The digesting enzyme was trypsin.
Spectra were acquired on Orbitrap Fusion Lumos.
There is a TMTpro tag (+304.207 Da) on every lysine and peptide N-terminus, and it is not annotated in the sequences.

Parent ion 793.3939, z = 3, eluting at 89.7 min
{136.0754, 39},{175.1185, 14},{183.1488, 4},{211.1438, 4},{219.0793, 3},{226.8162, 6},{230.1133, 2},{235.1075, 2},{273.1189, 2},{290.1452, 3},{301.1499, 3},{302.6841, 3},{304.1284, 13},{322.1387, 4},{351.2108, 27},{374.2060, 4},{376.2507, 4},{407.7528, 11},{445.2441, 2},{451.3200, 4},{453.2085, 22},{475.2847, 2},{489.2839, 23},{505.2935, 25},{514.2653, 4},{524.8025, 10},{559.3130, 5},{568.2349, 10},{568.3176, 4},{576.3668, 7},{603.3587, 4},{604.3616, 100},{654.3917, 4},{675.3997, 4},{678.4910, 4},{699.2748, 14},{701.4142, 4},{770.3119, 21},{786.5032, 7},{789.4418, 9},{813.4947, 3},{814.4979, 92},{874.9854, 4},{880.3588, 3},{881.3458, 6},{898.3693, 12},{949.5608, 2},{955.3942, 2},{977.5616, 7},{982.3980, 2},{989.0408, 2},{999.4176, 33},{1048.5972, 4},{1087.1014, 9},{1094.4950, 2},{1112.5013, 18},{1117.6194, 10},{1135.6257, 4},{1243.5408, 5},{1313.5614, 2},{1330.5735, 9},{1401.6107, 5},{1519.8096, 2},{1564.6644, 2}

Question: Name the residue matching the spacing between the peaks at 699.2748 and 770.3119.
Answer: Taking the difference yields 71.0371, in agreement with alanine (A), residue mass 71.0371.

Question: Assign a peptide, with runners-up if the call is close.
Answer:
- AEVPLYASMLTQAMDYDR (prob. 0.99)

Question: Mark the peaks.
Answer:
m/z 604.3616: b3
m/z 814.4979: b5
m/z 136.0754: imm(Y)
m/z 999.4176: y8
m/z 505.2935: b2
m/z 453.2085: y3
m/z 770.3119: y6
m/z 1112.5013: y9
m/z 699.2748: y5
m/z 175.1185: y1
m/z 304.1284: internal-YAS-H2O
m/z 898.3693: y7
m/z 1117.6194: b8-H2O
m/z 568.2349: y4
m/z 1330.5735: y11
m/z 576.3668: a3
m/z 786.5032: a5
m/z 977.5616: b6
m/z 881.3458: y7-NH3
m/z 1243.5408: y10
m/z 1401.6107: y12
m/z 183.1488: internal-PL-CO
m/z 211.1438: internal-PL
m/z 701.4142: b4
m/z 376.2507: b1
m/z 374.2060: internal-PLY
m/z 322.1387: internal-YAS
m/z 1048.5972: b7
m/z 1135.6257: b8
m/z 290.1452: y2
m/z 880.3588: y7-H2O
m/z 219.0793: internal-SM
m/z 301.1499: internal-TQA
m/z 230.1133: internal-TQ
m/z 445.2441: internal-PLYA
m/z 235.1075: internal-YA
m/z 273.1189: y2-NH3
m/z 949.5608: a6
m/z 982.3980: y8-NH3
m/z 1094.4950: y9-H2O
m/z 1564.6644: y13